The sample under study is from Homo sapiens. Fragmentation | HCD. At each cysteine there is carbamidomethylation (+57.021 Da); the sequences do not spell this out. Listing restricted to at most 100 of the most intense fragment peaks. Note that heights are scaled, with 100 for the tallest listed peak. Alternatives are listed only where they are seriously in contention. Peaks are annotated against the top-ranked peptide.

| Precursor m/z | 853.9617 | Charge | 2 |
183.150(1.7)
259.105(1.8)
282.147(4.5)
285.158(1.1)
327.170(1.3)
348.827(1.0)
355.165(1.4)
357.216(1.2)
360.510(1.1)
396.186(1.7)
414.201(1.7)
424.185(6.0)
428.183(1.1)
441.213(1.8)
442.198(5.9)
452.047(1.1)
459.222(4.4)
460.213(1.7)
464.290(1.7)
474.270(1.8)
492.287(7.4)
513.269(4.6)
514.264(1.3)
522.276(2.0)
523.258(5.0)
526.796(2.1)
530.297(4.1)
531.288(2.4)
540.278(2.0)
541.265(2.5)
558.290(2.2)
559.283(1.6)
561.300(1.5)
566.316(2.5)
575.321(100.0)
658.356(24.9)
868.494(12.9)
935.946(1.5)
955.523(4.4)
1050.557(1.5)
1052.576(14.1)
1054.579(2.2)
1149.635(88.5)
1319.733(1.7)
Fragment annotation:
- y4, 474.270
- y5, 561.300
- y6, 658.356
- y8, 868.494
- y9, 955.523
- y10, 1052.576
- y10++, 526.796
- y11, 1149.635
- y11++, 575.321
- y13, 1319.733
- b6, 558.290
- y11-H2O++, 566.316
- b5-NH3, 428.183
- b6-H2O, 540.278
- b6-NH3, 541.265
- a6, 530.297
- int SNG, 259.105
- int PPS, 282.147
- int NGL, 285.158
- int PPSPI, 492.287
Top hit: VSSNGLPPSPIPSPTTR
Match confidence: high
Could also be: none
Modifications: none
Cleavages seen: 8 of 16
Protein: PPP2R1A-PPP2R2A-interacting phosphatase regulator 1 (PABIR1, Q96E09)
Taxon: Homo sapiens
Measured neutral mass: 1705.909 Da
Residues the ladder does not order: V1-N4, G5-L6, P10-I11, P14-R17